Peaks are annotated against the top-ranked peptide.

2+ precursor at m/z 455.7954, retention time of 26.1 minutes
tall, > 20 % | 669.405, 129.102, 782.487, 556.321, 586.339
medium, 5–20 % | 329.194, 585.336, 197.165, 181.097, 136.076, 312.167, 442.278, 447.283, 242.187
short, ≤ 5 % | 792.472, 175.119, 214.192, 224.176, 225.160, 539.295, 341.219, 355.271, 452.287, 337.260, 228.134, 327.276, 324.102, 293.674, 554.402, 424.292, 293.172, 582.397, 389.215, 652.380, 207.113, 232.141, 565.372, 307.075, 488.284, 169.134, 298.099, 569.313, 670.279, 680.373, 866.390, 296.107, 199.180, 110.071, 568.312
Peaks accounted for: 669.41 y6, 782.49 y7, 556.32 y5, 329.19 y3, 312.17 y3-NH3, 442.28 y4, 447.28 precursor-NH3++, 242.19 b2, 175.12 y1, 214.19 a2, 224.18 b2-H2O, 225.16 b2-NH3, 539.30 y5-NH3, 341.22 int ILN, 355.27 b3, 452.29 b4-NH3, 337.26 b3-H2O, 228.13 int LN, 327.28 a3, 554.40 a5, 582.40 b5, 652.38 y6-NH3, 232.14 y2, 565.37 b5-NH3
Candidate peptides:
- KILNIPGR	near certain, 99%
PTMs: none
Chemical formula: C41H75N13O10
Theoretical neutral mass: 909.5760 Da
Precursor mass error: +0.3 ppm
Neutral mass: 909.576 Da
Order taken from the database: none

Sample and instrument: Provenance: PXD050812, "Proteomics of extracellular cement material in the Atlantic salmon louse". The sample was sourced from Lepeophtheirus salmonis. Experimental condition: material: cement (egg string material); time: adult female; extract: SDS-PAGE gel band at 100 kDa. Enzyme used for proteolysis: trypsin. Run on Orbitrap Eclipse, fragmented with HCD.